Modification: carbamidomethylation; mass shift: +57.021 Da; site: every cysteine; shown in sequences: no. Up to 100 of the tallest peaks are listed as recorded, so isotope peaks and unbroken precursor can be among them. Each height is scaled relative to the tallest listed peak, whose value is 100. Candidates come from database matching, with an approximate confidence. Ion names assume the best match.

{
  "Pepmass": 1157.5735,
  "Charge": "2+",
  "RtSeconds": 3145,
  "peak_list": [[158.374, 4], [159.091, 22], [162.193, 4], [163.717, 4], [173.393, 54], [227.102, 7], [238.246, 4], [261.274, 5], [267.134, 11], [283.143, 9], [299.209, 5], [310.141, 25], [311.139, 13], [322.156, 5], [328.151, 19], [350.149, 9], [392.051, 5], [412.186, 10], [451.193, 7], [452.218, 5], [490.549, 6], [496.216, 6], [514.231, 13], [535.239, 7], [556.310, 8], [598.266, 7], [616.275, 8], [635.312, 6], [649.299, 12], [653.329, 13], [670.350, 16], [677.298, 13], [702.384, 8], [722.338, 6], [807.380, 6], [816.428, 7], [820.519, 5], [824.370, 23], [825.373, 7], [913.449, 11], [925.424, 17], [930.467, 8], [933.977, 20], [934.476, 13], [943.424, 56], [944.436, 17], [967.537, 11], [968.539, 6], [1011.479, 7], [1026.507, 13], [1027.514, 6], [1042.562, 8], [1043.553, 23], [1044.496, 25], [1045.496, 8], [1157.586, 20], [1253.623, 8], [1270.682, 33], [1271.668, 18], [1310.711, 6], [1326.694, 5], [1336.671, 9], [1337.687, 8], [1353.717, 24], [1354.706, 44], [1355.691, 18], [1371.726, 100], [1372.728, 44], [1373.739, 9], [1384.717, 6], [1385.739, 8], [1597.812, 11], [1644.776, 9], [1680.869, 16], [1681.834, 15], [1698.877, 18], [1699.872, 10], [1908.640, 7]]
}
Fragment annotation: 267.134: y(2) +FT, 616.275: y(4) +WY, 943.424: y(7) +PET, 1644.776: y(13), 556.310: b(6), 670.350: b(7) +N, 930.467: b(9) +PY, 1043.553: b(10) +L, 1270.682: b(12) +NL, 1371.726: b(13) +T, 1597.812: b(15) +PE, 1698.877: b(16) +T, 412.186: y(3)-H2O, 598.266: y(4)-H2O, 653.329: b(7)-NH3, 913.449: b(9)-NH3, 1353.717: b(13)-H2O, 1354.706: b(13)-NH3, 1680.869: b(16)-H2O, 1681.834: b(16)-NH3, 227.102: int. PE, 283.143: int. YF-CO, 310.141: int. TPE-H2O, 311.139: int. YF, 322.156: int. WY-CO, 328.151: int. TPE, 350.149: int. WY, 514.231: int. PETW, 677.298: int. PETWY, 702.384: int. PYLNLT, 159.091: imm W, 944.436: y(7) iso1, 1372.728: b(13) iso1, 1373.739: b(13) iso2, 1699.872: b(16) iso1
Assignment: LGGVTQNPYLNLTPETWYFT
Match probability: 0.90
Modifications: none; Formula: C109H156N24O32; Theoretical neutral mass: 2313.1317 Da; Precursor mass error: +0.3 ppm; Explained intensity: 60%; Organism: Ferrimicrobium acidiphilum; Termini: one end was not made by the enzyme

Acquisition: Sample origin: Ferrimicrobium acidiphilum DSM 19497. Conditions of this sample: run type: fraction series; strain: DSM 19497; material: cells; fraction: basic reverse phase fraction 03. Digested with trypsin. Acquired on Orbitrap Fusion with HCD.